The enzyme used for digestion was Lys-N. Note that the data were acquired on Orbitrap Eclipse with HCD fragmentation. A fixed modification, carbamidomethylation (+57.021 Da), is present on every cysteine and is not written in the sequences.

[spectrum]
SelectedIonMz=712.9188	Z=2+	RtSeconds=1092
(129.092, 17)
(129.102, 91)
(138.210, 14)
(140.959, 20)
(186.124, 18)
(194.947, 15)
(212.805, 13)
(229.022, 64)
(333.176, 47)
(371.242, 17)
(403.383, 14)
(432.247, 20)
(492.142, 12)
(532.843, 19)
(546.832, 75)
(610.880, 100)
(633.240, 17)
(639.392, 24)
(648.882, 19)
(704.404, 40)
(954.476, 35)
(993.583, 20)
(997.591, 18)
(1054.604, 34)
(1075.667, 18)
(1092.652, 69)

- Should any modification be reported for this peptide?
  Negative.

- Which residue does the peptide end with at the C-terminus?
  E = glutamate.

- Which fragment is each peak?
  333.18: y3 +KGE
432.25: y4 +V
997.59: y9
1054.60: y10 +G
648.88: y13(2+) +GGK
186.12: b2 +KG
371.24: b4 +GK
993.58: b10
1092.65: b11 +V
546.83: b11(2+)
610.88: b12(2+) +K
639.39: b13(2+) +G
704.40: precursor-NH3(2+)

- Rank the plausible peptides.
  KGGKGPVRNVVKGE (0.99)

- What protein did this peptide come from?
  Tropomodulin-2 (TMOD2, Q9NZR1), residues 157 to 170.

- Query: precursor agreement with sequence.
  From the calculated m/z, 712.9202, an error of -2.0 ppm follows.